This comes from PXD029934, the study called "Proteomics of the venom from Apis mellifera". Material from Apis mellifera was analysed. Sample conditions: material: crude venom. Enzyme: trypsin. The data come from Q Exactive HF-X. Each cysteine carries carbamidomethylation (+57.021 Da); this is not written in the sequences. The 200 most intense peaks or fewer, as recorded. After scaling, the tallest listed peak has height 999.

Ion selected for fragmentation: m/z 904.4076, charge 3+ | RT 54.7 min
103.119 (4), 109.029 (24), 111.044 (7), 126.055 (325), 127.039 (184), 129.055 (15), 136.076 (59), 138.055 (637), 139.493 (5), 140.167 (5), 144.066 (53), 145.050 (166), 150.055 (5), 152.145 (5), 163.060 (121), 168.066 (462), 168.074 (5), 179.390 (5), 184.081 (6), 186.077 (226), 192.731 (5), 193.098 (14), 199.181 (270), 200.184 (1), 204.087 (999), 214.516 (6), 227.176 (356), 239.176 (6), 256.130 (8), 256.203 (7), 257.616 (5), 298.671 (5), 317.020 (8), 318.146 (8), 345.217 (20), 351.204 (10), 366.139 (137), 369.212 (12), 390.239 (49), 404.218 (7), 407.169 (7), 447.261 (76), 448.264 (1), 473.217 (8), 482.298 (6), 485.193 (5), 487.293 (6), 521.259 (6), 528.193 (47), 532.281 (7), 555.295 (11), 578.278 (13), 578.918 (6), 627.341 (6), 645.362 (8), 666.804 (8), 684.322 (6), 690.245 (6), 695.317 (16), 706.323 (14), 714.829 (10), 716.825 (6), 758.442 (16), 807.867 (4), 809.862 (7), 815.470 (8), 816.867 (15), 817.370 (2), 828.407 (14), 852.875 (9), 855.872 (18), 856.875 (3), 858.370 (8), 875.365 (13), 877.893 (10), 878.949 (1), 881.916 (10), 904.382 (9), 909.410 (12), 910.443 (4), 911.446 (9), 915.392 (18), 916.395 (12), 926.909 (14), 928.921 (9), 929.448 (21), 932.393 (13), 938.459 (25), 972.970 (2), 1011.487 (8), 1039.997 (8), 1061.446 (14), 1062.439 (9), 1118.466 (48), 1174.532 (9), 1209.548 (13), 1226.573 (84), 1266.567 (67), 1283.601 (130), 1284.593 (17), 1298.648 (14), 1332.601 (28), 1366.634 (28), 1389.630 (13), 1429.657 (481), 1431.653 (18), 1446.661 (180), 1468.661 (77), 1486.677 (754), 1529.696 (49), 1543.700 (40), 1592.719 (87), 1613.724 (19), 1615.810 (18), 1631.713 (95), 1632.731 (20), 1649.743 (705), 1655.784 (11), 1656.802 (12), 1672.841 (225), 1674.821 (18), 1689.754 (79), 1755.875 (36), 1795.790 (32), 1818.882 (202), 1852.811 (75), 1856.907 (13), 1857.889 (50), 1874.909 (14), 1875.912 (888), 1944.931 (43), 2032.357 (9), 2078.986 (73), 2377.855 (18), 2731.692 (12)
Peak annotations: y11 (1226.57); y12 +Y (1389.63); y12++ (695.32); b2 +II (227.18); b3 +Y (390.24); b7 (758.44); b11 (1298.65); y11-NH3 (1209.55); a2 (199.18); ox HexNAc fragment (138.06); ox HexNAc fragment (144.07); ox HexNAc-2H2O (168.07); ox HexNAc-H2O (186.08); ox HexNAc (204.09); ox HexHexNAc (366.14); ox Hex2HexNAc (528.19); Y0 (1615.81); Y1 (1818.88); internal PGT (256.13); internal YPG (318.15); internal PGTL (369.21); internal PGTLW (555.30); Y immonium (136.08); a2 iso1 (200.18)
Rank 1: IIYPGTLWCGHGN(+1095.40)K [probable, 90%]
Explained intensity: 38%
Bonds covered: 4 of 13
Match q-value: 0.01
From protein: Phospholipase A2 (P00630)
Taxon: Apis mellifera
Measured neutral mass: 2710.201 Da